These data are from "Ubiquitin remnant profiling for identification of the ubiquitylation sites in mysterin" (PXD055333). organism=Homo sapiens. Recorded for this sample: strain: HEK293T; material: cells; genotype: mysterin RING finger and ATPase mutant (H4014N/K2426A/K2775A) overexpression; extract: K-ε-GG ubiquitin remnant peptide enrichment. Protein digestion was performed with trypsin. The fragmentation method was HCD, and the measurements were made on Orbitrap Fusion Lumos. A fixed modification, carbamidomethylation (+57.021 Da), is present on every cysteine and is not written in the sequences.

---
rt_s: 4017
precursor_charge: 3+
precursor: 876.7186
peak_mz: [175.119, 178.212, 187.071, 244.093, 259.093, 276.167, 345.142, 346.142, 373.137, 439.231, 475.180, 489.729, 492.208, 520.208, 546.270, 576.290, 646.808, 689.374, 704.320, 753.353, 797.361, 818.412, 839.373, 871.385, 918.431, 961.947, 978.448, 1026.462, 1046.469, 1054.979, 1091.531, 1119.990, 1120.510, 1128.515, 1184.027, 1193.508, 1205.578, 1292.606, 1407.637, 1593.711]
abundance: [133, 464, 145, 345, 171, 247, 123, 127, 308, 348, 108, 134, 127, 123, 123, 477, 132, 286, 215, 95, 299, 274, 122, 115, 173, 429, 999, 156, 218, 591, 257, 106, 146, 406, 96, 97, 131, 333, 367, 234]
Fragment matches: 175.12 y1, 187.07 internal GE, 244.09 b3, 259.09 internal EE, 276.17 y2, 345.14 a4, 373.14 b4, 439.23 y3, 489.73 y7++, 492.21 a5, 520.21 b5, 546.27 y8++, 576.29 y4, 646.81 y10++, 689.37 y5, 704.32 y11++, 797.36 y12++, 818.41 y6, 918.43 y13++, 961.95 y14++, 978.45 y7, 1026.46 y15++, 1046.47 y16-NH3++, 1054.98 y16++, 1091.53 y8, 1119.99 y17-NH3++, 1128.52 y17++, 1184.03 y18-H2O++, 1205.58 y9, 1292.61 y10, 1407.64 y11, 1593.71 y12
Top candidate: GGEEFGESK(gg)WDSNICELHYTR
How sure: 99%
Elemental formula: C112H162N32O40S
Monoisotopic mass: 2627.1347 Da
Precursor mass error: -0.3 ppm
Share of listed intensity explained: 87%
Cleavages seen: 18 of 20
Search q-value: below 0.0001
Protein match: E3 ubiquitin-protein ligase RNF213 (RNF213, Q63HN8)
Protein positions: 404-424
Organism: Homo sapiens
Measured neutral mass: 2627.134 Da
Order taken from the database: G1-E3